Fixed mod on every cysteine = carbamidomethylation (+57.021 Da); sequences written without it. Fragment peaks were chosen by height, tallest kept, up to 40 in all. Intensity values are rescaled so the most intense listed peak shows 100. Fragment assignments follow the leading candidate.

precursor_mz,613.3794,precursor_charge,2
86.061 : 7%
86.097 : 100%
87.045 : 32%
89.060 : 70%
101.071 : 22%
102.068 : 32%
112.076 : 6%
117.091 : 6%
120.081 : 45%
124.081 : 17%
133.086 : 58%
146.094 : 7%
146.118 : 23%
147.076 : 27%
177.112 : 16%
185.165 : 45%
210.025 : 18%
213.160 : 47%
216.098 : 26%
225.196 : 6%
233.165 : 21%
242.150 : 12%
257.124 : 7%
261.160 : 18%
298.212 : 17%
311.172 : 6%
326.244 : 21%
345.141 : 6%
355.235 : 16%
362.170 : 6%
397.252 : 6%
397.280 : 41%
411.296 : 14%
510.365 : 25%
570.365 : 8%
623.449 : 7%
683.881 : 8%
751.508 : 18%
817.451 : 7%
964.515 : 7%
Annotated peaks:
147.08	y2
362.17	y4
213.16	b2
326.24	b3
397.28	b4
510.37	b5
623.45	b6
751.51	b7
257.12	y3-H2O
345.14	y4-NH3
185.17	a2
298.21	int LAI
355.24	int ILQ
411.30	int LAIL
86.10	immonium L/I
101.07	immonium Q
Likeliest peptide: IVLAILQLSQAG
Match confidence: 99%
Precursor mass error: +0.1 ppm
Cleavages seen: 8 of 11
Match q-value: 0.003
Taxon: Synechocystis sp.
Neutral mass: 1224.744 Da

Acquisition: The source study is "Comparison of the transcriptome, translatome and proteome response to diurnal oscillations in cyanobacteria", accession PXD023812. Species of origin: Synechocystis sp. PCC 6803 substr. GT-I. Sample conditions: strain: PCC 6803 substrain GT-I; material: cells; medium: BG-11; setting: turbidostat photobioreactor, artificial day-night light regime, 7% CO2. The enzyme used for digestion was trypsin. How were the spectra acquired? On Q Exactive HF, using HCD.